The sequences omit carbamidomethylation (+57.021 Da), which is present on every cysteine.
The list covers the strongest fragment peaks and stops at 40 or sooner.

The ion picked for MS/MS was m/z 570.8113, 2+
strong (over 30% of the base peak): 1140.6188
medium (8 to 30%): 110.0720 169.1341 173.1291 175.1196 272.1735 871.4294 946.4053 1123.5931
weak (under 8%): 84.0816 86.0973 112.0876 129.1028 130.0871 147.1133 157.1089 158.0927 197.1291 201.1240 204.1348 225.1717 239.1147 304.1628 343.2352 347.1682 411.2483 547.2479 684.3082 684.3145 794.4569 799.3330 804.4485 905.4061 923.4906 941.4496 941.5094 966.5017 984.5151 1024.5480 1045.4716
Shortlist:
  RLPQVAEGDR, very strong
Modifications: none
Chemical formula: C47H81N17O16
Theoretical neutral mass: 1139.6047 Da
Error: +2.9 ppm
Backbone bonds with an ion: 5 of 9
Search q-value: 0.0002
Protein match: DNA topoisomerase 1 (topA, A0ABY3Z1Z7)
Residues: 478-487
Species: Streptomyces rimosus
Stretches of unproven order: P3-V5, A6-E7, G8-D9
Ion assignments: 86.0973 [immonium L/I], 112.0876 [immonium R-NH3], 157.1089 [y1-H2O+], 158.0927 [y1-NH3+], 175.1196 [y1+], 347.1682 [y3+], 547.2479 [y5+], 794.4569 [b7+], 871.4294 [y8+], 966.5017 [b9+], 984.5151 [y9+], 1140.6188 [precursor+]

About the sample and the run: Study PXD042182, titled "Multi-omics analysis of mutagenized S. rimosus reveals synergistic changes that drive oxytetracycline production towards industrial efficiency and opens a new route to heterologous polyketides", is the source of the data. The sample material stems from Streptomyces rimosus subsp. rimosus. Recorded for this sample: material: cells. Digestion protease: trypsin. Note that the instrument was Q Exactive HF. Where isotope peaks gave a fragment's charge, it was converted to its singly charged m/z.